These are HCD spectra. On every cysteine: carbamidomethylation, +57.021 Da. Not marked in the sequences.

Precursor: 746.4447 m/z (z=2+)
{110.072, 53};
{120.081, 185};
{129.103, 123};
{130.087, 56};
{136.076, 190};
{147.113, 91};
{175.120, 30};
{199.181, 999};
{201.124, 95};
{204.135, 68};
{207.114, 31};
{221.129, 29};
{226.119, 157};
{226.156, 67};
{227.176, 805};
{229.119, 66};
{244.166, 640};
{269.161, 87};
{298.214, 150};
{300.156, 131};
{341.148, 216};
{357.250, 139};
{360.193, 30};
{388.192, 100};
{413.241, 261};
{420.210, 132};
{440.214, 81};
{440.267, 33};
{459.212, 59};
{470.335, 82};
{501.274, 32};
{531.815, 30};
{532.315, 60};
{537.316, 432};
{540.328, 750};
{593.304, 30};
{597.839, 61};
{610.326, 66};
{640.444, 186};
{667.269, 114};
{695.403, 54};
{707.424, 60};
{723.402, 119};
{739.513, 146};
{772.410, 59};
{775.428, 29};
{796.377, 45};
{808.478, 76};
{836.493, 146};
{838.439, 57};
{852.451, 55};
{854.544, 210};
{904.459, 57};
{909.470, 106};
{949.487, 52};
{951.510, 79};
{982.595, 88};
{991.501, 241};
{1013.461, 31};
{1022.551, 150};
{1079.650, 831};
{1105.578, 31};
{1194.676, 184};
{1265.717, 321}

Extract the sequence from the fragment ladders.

The precursor has m/z 746.4447 and charge 2+, which gives a neutral mass of 1490.875 Da.

y fragments, read from the C-terminus, starting with one water and one proton (19.018):
y1 147.113: +128.095 = K
y2 244.166: +97.053 = P
y3 357.250: +113.084 = L/I
y4 470.335: +113.085 = L/I
y6 640.444: +170.109 = a gap that fits A + V, or G + L/I (order open)
y7 739.513: +99.069 = V
y8 854.544: +115.031 = D
y9 982.595: +128.051 = Q
y10 1079.650: +97.055 = P
y11 1194.676: +115.026 = D
y12 1265.717: +71.041 = A
Going from the last y ion to the whole peptide (MH+): 226.17 = tentatively L/I + L/I

The b ions, taken from the N-terminus, build up from a proton (1.007):
b2 227.176: +226.169 = tentatively L/I + L/I
b3 298.214: +71.038 = A
b4 413.241: +115.027 = D
b? 852.451: +439.210 = an unassigned stretch
b? 909.470: +57.019 = G
b? 1022.551: +113.081 = L/I

Partial sequence: [gap 226.169]ADPQDVGLLLPK. Mass does not tell L from I, so L stands for either.

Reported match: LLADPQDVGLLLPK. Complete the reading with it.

226.169 Da is LL, whose residues add up to 226.168.
Total: 1490.871 Da calculated, 1490.875 Da from the precursor.

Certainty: 99%
Ion assignments:
a2	199.181
y10	1079.650
b2	227.176
y10^2+	540.328
y2	244.166
y12	1265.717
b4	413.241
internal DPQ	341.148
y8	854.544
y6	640.444
y11	1194.676
internal PQ	226.119
b10	1022.551
b3	298.214
y7	739.513
y3	357.250
internal LAD	300.156
y1-18	129.103
b9	909.470
y1	147.113
y9	982.595
y4	470.335
internal PQDV	440.214
y2-18	226.156
internal PQDVGL	610.326
y11^2+	597.839
y1-17	130.087
b8	852.451
y10-17^2+	531.815